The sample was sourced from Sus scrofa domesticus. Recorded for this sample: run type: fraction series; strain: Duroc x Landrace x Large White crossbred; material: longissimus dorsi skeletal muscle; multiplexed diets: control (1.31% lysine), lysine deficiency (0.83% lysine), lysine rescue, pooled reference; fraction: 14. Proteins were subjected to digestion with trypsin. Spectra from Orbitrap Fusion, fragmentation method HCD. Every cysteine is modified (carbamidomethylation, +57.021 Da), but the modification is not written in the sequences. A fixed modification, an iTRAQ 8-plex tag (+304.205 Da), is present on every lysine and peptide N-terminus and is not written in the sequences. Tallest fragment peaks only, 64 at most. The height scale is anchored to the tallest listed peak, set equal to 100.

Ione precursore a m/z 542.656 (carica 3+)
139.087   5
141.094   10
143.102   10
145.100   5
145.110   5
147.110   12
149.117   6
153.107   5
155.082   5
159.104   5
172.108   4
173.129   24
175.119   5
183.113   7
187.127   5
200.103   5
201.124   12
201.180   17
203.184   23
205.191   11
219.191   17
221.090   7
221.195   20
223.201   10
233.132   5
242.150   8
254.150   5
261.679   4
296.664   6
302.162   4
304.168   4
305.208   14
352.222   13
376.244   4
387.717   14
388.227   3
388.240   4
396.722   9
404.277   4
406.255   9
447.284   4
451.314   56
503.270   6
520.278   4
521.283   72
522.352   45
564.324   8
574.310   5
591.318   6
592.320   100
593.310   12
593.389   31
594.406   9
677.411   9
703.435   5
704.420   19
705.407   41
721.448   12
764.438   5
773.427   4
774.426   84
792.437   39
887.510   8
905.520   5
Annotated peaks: 451.314: y1; 522.352: y2; 261.679: y2++; 593.389: y3; 721.448: y4; 406.255: b1; 521.283: b2; 592.320: b3; 705.407: b4; 792.437: b5; 905.520: b6; 703.435: y4-H2O; 704.420: y4-NH3; 503.270: b2-H2O; 574.310: b3-H2O; 774.426: b5-H2O; 887.510: b6-H2O; 564.324: a3; 677.411: a4; 764.438: a5; 172.108: internal-QA-CO; 173.129: internal-IS-CO; 183.113: internal-IS-H2O; 200.103: internal-QA; 201.124: internal-IS; 242.150: internal-IQ
Top candidate: TDAISIQAAK [99%]
Modified residues: only the fixed ones
Calculated mass: 1624.9609 Da
Share of listed intensity explained: 67%
Neutral mass: 1624.946 Da
Order taken from the database: none